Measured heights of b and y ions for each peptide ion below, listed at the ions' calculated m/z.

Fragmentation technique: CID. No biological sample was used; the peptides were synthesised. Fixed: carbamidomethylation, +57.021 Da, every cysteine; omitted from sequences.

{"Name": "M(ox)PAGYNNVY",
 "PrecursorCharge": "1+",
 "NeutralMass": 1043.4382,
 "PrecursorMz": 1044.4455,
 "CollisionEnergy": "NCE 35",
 "productMz": [316.133,373.154,395.193,509.235,536.217,650.260,672.299,729.320,764.303,800.357,863.372,897.410],
 "h": [2,1,1,1,10,9,2,15,25,15,100,4],
 "ann": ["b3","b4","y3","y4","b5","b6","y5","y6","b7","y7","b8","y8"]}

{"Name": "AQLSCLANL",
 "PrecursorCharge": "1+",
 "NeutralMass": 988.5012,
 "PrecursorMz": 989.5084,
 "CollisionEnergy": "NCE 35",
 "productMz": [313.187,317.182,400.219,430.266,560.250,590.297,673.334,677.329,744.371,790.413,858.414,918.471],
 "h": [2,1,2,1,11,17,44,15,100,27,88,1],
 "ann": ["b3","y3","b4","y4","b5","y5","b6","y6","b7","y7","b8","y8"]}

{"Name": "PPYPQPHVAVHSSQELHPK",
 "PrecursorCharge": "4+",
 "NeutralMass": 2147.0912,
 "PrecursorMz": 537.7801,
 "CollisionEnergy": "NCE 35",
 "productMz": [165.441,191.116,195.113,208.455,244.166,251.141,280.152,309.163,312.179,358.176,376.208,381.224,387.872,408.549,409.203,411.551,419.725,437.560,455.229,458.737,463.241,466.570,490.260,494.256,494.309,509.256,522.611,531.770,543.790,552.271,581.304,583.287,589.965,597.648,612.320,616.823,623.351,635.652,652.003,655.836,666.357,668.003,680.340,684.353,751.410,763.381,783.413,817.399,827.902,838.442,847.442,884.444,895.968,916.468,925.474,952.974,977.500,987.505,1062.533,1086.573,1223.632,1232.638,1331.707],
 "h": [1,1,3,2,60,4,3,2,6,14,8,17,6,32,69,5,15,66,22,34,58,36,20,74,74,54,31,97,39,33,12,31,16,31,55,30,24,100,46,26,59,37,10,84,32,8,39,8,27,23,8,76,77,3,18,1,2,3,2,9,1,1,1],
 "ann": ["y4^3","y3^2","b2","y5^3","y2","y6^3","y7^3","y8^3","y5^2","b3","y6^2","y3","y10^3","b11^3","b7^2","y11^3","y7^2","b12^3","b4","b8^2","y8^2","b13^3","y13^3","b9^2","y4","b14^3","y14^3","y9^2","b10^2","b15^3","y10^2","b5","b16^3","y16^3","b11^2","y11^2","y5","b17^3","y17^3","b12^2","y12^2","b18^3","b6","y18^3","y6","b14^2","y14^2","b7","b15^2","y7","y15^2","b16^2","y16^2","b8","y8","b17^2","y17^2","b9","y9","b10","b11","y11","y12"]}